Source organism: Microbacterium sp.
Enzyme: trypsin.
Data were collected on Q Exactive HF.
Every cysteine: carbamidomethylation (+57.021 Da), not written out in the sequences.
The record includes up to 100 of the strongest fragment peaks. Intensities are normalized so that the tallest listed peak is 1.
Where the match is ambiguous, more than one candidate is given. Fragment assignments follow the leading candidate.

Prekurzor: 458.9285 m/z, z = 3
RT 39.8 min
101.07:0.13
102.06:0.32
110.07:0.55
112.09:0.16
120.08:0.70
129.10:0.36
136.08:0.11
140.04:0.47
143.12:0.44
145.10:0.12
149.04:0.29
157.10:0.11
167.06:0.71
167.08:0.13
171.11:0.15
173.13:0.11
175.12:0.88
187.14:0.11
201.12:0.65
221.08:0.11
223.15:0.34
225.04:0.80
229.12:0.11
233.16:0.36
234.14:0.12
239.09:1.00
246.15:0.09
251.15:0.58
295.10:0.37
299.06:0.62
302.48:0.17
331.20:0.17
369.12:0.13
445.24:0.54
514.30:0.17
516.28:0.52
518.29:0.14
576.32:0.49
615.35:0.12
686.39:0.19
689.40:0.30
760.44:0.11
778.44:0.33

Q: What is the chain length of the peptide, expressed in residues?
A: 14 amino acid residues.

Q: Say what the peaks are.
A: 234.14 y2 +SK | 331.20 y3 +P | 445.24 y5 +GG | 516.28 y6 +A | 615.35 y7 +V | 686.39 y8 +A | 514.30 y11++ +EVI | 251.15 b2 +HI | 576.32 b5 +PEV | 689.40 b6 +I | 760.44 b7 +A | 129.10 y1-H2O | 157.10 y3-H2O++ | 223.15 a2 | 102.06 imm E | 110.07 imm H

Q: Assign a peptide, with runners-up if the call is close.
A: {"HIPEVIAVAGGPSK": "99%"}

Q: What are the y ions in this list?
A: y2, y3, y5, y6, y7, y8 and y11.